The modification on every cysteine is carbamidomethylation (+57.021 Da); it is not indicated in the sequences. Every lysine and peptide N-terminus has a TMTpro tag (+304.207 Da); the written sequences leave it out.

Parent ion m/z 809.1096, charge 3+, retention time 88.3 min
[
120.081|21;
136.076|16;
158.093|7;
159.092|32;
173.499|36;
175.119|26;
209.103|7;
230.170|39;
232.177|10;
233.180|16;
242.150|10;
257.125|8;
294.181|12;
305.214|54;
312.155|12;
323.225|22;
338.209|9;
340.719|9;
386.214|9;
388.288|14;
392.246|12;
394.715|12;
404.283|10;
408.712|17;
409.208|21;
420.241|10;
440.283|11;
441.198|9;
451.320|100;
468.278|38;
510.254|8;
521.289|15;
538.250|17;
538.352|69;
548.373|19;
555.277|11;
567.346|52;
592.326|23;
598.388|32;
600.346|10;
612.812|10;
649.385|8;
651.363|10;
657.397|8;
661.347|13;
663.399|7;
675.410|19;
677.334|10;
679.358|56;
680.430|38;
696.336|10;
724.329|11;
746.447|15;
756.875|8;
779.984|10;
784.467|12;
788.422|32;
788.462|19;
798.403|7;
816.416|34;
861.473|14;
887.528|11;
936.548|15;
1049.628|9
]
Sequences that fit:
* YVLQQLSNWQDAHSK (high)
Modified residues: only the fixed ones; Calculated monoisotopic mass: 2424.3047 Da; Precursor mass error: +0.9 ppm; Protein's organism: Rattus norvegicus; Residues whose order the peaks leave open: S7-Q10
Assigned peaks: 136.076 (immonium Y), 159.092 (immonium W), 305.214 (whole tag), 338.209 (y3(2+)), 440.283 (a1), 451.320 (y1), 468.278 (b1), 538.352 (y2), 567.346 (b2), 657.397 (y3-H2O), 675.410 (y3), 680.430 (b3), 746.447 (y4), 861.473 (y5), 936.548 (b5), 1049.628 (b6)

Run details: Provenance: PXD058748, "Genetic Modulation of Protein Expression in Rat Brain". Organism(s): Rattus norvegicus. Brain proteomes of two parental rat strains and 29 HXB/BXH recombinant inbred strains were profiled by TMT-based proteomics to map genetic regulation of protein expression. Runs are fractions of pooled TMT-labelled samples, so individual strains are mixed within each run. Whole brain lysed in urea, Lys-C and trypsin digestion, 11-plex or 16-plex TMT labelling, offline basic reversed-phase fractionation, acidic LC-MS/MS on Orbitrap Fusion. Sample conditions: material: whole brain. For digestion, trypsin was used. The instrument was Orbitrap Fusion, and the fragmentation method was HCD.